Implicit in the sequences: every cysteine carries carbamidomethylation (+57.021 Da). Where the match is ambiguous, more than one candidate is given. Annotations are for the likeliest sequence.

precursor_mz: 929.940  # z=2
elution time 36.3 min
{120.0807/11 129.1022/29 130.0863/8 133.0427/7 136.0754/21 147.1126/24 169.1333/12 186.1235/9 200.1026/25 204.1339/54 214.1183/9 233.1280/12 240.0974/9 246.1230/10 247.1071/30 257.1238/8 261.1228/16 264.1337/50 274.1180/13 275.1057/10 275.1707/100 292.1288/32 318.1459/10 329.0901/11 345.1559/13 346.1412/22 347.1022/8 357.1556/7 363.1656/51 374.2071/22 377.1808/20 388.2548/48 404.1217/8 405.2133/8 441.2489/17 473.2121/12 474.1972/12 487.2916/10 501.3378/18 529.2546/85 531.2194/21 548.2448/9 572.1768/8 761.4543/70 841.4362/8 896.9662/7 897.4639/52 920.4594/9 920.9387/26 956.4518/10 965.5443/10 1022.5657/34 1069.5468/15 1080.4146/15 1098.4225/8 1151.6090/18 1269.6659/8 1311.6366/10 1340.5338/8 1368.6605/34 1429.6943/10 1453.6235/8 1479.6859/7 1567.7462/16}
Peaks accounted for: 147.1126: y_1 +K, 204.1339: y_2 +G, 275.1707: y_3 +A, 388.2548: y_4 +I, 501.3378: y_5 +L, 761.4543: y_7 +PY, 965.5443: y_9 +GF, 1022.5657: y_10 +G, 1151.6090: y_11 +E, 1311.6366: y_12 +C, 1368.6605: y_13 +G, 1567.7462: y_15 +AQ, 292.1288: b_2 +QY, 363.1656: b_3 +A, 548.2448: b_5 +QG, 1098.4225: b_10, 129.1022: y_1-H2O, 130.0863: y_1-NH3, 186.1235: y_2-H2O, 1479.6859: y_14-NH3, 274.1180: b_2-H2O, 275.1057: b_2-NH3, 345.1559: b_3-H2O, 346.1412: b_3-NH3, 473.2121: b_4-H2O, 474.1972: b_4-NH3, 531.2194: b_5-NH3, 1080.4146: b_10-H2O, 1340.5338: b_12-H2O, 1453.6235: b_13-H2O, 264.1337: a_2, 920.9387: precursor-H2O 2+, 200.1026: AQ internal, 233.1280: PY-CO internal, 257.1238: AQG internal, 261.1228: PY internal, 329.0901: GCE-H2O internal, 347.1022: GCE internal, 374.2071: PYL internal, 404.1217: GCEG internal, 487.2916: PYLI internal, 120.0807: imm. F, 133.0427: imm. C(cam), 136.0754: imm. Y
Match: QYAQGCEGGFPYLIAGK
How sure: almost certain, 99%
Could also be: n/a
Modifications: only the fixed ones
Formula: C84H123N21O25S
Monoisotopic mass: 1857.8720 Da
From protein: Dipeptidyl peptidase 1 (CTSC, P53634)
Species: Homo sapiens
Order not fixed by the main ion series: Q1-Y2, G9-F10, P11-Y12

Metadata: Source organism: Homo sapiens. Experimental condition: material: urine; clinical group: healthy; extract: protein fraction (ultrafiltration retentate, digested); fraction: fraction 3-5; method: LC-MS/MS, Q Exactive. Which fragmentation method? HCD.